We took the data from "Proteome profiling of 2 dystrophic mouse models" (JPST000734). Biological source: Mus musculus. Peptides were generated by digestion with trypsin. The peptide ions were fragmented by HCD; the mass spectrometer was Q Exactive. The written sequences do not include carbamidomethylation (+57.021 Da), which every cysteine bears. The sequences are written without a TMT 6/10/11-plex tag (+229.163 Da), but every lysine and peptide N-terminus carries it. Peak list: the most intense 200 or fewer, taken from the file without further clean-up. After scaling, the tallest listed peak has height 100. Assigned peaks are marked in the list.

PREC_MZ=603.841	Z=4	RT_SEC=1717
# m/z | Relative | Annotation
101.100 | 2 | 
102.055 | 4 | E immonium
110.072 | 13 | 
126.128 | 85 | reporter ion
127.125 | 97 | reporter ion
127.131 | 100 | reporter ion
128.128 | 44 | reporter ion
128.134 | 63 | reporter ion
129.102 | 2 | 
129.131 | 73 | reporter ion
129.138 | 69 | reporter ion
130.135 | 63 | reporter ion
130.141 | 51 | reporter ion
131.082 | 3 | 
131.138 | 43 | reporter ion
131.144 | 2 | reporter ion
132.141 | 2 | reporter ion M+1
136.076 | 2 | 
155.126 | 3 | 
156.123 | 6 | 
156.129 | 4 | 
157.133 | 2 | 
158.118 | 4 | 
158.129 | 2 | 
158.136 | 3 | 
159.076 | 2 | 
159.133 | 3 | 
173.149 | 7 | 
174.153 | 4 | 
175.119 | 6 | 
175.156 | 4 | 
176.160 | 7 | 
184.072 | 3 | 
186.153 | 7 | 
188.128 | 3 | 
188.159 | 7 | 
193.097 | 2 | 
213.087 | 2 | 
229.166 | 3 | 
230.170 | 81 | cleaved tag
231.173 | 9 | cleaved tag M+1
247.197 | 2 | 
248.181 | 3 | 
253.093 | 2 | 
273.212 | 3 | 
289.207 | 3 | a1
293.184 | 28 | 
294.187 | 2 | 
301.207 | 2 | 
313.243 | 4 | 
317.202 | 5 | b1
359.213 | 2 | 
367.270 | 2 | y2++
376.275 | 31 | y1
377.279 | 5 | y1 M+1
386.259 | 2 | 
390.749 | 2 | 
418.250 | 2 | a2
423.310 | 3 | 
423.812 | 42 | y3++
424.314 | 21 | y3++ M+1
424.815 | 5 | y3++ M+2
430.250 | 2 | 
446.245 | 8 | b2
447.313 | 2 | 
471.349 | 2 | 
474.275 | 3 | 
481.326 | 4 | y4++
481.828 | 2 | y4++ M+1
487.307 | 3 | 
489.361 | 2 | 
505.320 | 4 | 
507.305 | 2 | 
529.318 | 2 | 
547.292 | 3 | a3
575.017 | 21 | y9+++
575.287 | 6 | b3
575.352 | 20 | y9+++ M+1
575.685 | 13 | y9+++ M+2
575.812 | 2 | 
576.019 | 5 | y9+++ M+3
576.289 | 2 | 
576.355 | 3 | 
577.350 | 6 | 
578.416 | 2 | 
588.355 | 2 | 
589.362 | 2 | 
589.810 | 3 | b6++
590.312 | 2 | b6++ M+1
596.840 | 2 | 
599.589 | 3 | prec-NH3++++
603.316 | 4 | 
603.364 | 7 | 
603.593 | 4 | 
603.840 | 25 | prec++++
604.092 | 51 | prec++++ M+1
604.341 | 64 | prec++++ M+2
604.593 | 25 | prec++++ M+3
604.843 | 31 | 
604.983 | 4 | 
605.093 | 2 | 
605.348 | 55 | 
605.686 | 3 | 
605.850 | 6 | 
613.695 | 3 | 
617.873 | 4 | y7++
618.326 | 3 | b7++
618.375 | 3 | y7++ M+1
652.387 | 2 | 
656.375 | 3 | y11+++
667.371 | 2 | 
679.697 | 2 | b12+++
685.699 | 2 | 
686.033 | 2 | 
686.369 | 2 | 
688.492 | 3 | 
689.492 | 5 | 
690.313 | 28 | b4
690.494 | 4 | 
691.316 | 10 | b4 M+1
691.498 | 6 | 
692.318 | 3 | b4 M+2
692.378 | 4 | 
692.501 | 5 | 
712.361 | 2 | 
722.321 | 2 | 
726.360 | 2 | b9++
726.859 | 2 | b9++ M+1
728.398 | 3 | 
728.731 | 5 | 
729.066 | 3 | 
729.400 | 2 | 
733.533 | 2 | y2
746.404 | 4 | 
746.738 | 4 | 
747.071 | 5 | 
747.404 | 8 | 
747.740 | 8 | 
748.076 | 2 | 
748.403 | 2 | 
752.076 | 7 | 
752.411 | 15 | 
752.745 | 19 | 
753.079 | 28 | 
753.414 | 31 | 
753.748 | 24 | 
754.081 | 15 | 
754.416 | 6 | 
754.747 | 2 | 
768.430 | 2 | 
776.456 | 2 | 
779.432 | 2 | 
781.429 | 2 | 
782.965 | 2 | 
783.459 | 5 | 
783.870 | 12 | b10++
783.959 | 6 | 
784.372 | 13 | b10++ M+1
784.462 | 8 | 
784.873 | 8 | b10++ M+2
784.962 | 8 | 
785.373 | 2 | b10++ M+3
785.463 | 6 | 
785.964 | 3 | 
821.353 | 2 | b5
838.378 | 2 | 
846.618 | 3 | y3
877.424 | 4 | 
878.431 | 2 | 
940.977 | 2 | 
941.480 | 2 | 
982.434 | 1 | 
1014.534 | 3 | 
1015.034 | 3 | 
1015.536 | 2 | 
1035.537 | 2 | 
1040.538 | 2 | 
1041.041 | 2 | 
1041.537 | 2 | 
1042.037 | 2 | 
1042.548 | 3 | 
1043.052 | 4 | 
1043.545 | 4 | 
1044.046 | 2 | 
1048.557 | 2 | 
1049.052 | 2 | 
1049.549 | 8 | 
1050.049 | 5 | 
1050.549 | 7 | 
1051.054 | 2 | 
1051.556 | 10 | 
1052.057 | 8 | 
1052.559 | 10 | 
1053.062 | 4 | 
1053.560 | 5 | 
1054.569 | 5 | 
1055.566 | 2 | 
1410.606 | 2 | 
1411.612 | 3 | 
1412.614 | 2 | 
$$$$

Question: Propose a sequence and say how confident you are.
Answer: SEEDMKGSEDLKK (prob. 99%)

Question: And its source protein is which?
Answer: Myoglobin (Mb, P04247), residues 52 to 64.

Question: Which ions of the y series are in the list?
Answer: y1, y2, y3, y4, y7, y9 and y11.

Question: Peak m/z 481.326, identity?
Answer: The peak at m/z 481.326 is y4++: the last 4 residues (DLKK), charge 2+.